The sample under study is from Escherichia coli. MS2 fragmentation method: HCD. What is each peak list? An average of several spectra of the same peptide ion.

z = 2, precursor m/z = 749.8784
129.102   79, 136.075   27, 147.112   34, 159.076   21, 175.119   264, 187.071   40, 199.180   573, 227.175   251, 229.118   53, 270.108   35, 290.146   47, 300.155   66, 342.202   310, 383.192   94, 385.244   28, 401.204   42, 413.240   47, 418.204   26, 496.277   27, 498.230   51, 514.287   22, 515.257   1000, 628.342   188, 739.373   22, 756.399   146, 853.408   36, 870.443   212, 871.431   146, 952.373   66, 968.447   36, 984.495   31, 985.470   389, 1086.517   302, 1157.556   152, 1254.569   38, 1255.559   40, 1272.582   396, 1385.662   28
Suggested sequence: ILDATN(+0.98)NQLPQDR
Certainty: 55%
Other possibilities: ILDATNN(+0.98)QLPQDR, probability 45%
Localization is not certain.
Source protein: Chaperone protein FimC (fimC, P31697) | Taxon: Escherichia coli
Peak labels for the leading candidate: 515.257 (y4) | 199.180 (a2) | 1272.582 (y11) | 985.470 (y8) | 342.202 (b3) | 1086.517 (y9) | 175.119 (y1) | 227.175 (b2) | 870.443 (y7) | 628.342 (y5) | 1157.556 (y10) | 756.399 (y6) | 871.431 (y7 isotope) | 300.155 (internal-LDA) | 229.118 (internal-LD) | 498.230 (y4-17) | 413.240 (b4) | 290.146 (y2) | 401.204 (internal-LDAT) | 1255.559 (y11-17) | 187.071 (internal-DA) | 1254.569 (y11-18) | 853.408 (b8-18) | 968.447 (y8-17) | 984.495 (b9) | 1385.662 (y12) | 385.244 (a4) | 496.277 (b5-18) | 418.204 (y3) | 739.373 (y6-17) | 514.287 (b5) | 159.076 (internal-DA-28)